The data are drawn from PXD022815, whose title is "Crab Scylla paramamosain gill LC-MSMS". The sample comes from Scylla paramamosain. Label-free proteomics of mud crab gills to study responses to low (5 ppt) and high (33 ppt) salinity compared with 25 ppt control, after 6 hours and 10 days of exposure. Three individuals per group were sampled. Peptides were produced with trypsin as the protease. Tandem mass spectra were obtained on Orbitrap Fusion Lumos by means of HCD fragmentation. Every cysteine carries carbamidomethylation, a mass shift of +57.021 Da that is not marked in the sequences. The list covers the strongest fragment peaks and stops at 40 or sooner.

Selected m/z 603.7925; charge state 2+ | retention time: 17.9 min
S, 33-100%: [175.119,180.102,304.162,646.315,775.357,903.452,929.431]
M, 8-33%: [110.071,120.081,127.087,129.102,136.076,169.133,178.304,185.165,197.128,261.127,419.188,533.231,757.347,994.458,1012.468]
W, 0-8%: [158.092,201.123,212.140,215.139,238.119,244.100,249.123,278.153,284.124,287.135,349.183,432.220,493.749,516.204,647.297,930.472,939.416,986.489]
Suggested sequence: FEEQQIGAER
Confidence: 90%
Other contenders: none
Chemical formula: C51H79N15O19
Calculated monoisotopic mass: 1205.5677 Da
Mass error: +2.3 ppm
Share of listed intensity explained: 34%
Backbone bonds with an ion: 4 of 9
Protein's organism: Scylla paramamosain
Observed mass: 1205.570 Da
Residues whose order the peaks leave open: F1-E2, E3-I6, G7-A8
Assignments:
120.081: imm F
158.092: y1-NH3
175.119: y1
249.123: a2
287.135: y2-NH3
304.162: y2
432.220: y4
516.204: b4-H2O
757.347: b6-H2O
775.357: b6
930.472: y8